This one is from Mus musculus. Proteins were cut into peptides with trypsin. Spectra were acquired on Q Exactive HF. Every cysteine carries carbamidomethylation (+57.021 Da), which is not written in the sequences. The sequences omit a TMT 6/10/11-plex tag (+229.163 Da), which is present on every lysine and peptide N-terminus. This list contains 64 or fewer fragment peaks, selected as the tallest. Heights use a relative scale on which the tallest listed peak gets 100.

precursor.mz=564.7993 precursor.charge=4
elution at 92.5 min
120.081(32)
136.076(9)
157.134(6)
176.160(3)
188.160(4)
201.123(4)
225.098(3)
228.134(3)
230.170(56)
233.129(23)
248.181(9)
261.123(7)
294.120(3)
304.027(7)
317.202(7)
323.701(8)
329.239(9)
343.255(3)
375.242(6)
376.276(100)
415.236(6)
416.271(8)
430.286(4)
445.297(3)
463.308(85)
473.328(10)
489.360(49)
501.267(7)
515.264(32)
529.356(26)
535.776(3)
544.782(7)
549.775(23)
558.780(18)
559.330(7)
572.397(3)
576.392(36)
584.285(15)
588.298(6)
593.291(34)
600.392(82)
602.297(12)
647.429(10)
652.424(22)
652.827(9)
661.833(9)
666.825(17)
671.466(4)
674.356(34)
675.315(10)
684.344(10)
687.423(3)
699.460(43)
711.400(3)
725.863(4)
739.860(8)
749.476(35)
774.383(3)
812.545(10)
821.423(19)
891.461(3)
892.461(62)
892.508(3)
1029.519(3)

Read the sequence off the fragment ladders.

The precursor is at m/z 564.7993, its charge is 4+, and its neutral mass is 2255.168 Da.

y ladder as read from the C-terminus, with water plus a proton (19.018) as the base:
y1 376.276: +357.258 = K(+229.16)
y2 463.308: +87.032 = S
y3 576.392: +113.084 = L/I
y4 647.429: +71.037 = A
Whole peptide (MH+) minus the last y ion: 1608.75 = a gap that this step does not resolve

b series (read from the N-terminus; start 1.007, a proton):
b1 317.202: +316.195 = S with the terminal +229.16
b2 430.286: +113.084 = L/I
b3 559.330: +129.044 = E
b4 674.356: +115.026 = D
b5 821.423: +147.067 = F
b6 892.461: +71.038 = A
b7 1029.519: +137.058 = H

Joining the ladders at b 1029.519 and y 647.429: 580.23 = a gap that this step does not resolve

What the steps support is SLEDFAH[gap 580.23]ALSK; they leave the rest open. Read L as L or I.

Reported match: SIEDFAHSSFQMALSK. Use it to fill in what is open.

The gap of 580.23 is SSFQM, calculated 580.232.
Calculated mass 2255.166 Da; observed 2255.168 Da.

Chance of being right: 0.99
Fragment annotation: 120.081 = Imm-F; 201.123 = internal LS; 225.098 = internal HS; 230.170 = cleaved tag; 317.202 = b1+; 376.276 = y1+; 430.286 = b2+; 445.297 = y2-H2O+; 463.308 = y2+; 515.264 = b7++; 549.775 = b8-H2O++; 558.780 = b8++; 559.330 = b3+; 576.392 = y3+; 593.291 = b9-H2O++; 602.297 = b9++; 647.429 = y4+; 666.825 = b10-H2O++; 674.356 = b4+; 739.860 = b11++; 821.423 = b5+; 892.461 = b6+; 1029.519 = b7+